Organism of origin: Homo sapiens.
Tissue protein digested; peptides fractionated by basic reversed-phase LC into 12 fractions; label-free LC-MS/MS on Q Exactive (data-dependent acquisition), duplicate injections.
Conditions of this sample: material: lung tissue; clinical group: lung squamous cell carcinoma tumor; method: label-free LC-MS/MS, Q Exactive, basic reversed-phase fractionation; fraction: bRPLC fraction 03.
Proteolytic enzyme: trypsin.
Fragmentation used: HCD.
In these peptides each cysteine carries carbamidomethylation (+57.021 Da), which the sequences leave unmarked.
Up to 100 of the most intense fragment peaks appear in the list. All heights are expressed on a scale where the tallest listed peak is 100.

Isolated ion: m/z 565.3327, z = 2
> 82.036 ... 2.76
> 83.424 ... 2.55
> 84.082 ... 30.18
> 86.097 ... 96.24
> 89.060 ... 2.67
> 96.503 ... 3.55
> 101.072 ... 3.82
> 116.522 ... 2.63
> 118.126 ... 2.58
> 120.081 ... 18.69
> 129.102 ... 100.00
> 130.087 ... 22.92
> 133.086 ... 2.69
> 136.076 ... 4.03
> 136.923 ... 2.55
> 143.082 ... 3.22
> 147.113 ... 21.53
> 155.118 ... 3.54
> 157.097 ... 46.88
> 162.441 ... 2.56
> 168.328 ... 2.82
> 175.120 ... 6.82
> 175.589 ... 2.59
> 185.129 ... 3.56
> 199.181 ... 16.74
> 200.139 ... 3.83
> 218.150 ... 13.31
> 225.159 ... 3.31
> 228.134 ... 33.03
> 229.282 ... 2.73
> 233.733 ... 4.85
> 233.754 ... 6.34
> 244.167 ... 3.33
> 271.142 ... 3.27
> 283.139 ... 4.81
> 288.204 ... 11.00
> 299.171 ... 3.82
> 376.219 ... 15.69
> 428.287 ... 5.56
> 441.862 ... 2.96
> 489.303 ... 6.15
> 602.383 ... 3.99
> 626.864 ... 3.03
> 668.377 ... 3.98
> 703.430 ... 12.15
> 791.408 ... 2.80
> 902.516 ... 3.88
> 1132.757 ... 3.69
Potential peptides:
* [+43.0058]-IAAQTLLGTAK | 99%
PTMs: carbamylation on the N-terminus
Formula: C49H88N14O16
Calculated mass: 1128.6503 Da
Precursor mass error: +0.5 ppm
Matched intensity: 74%
Bonds covered: 9 of 10
Neutral mass: 1128.651 Da
Ion assignments:
y1 147.113
y2 218.150
y4 376.219
y5 489.303
y6 602.383
y7 703.430
b1 157.097
b2 228.134
b3 299.171
y1-NH3 130.087
a1 129.102
a2 200.139
internal AA 143.082
internal AAQ 271.142
immonium K-NH3 84.082
immonium L/I 86.097
immonium Q 101.072